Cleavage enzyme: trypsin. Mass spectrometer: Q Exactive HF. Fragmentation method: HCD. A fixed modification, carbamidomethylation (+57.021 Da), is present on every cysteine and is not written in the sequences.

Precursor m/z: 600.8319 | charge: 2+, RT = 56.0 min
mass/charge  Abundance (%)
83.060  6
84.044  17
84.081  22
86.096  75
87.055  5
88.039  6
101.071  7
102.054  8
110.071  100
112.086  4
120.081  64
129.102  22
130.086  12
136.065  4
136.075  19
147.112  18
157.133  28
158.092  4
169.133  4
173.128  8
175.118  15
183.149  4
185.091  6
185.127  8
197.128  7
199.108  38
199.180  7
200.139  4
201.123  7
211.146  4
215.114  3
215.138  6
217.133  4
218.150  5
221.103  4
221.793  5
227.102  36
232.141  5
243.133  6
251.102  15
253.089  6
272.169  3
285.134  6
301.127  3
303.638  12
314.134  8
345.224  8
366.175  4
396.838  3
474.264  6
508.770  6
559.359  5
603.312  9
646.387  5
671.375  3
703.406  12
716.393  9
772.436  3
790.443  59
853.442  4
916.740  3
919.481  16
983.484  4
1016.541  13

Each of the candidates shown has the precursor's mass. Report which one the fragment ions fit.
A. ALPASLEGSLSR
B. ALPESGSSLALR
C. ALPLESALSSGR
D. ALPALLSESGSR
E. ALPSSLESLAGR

Pick B, ALPESGSSLALR. Number of matched b and y ions: 5 for A, 9 for B, 6 for C, 5 for D and 6 for E.

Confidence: 99%
Ion assignments: 86.096 imm(L/I) | 790.443 y8+ | 157.133 a2+ | 84.044 imm(E-H2O) | 919.481 y9+ | 175.118 y1+ | 1016.541 y10+ | 703.406 y7+ | 185.127 b2+ | 102.054 imm(E) | 314.134 int PES | 508.770 y10++ | 646.387 y6+ | 559.359 y5+ | 158.092 y1-NH3+ | 112.086 imm(R-NH3) | 772.436 y8-H2O+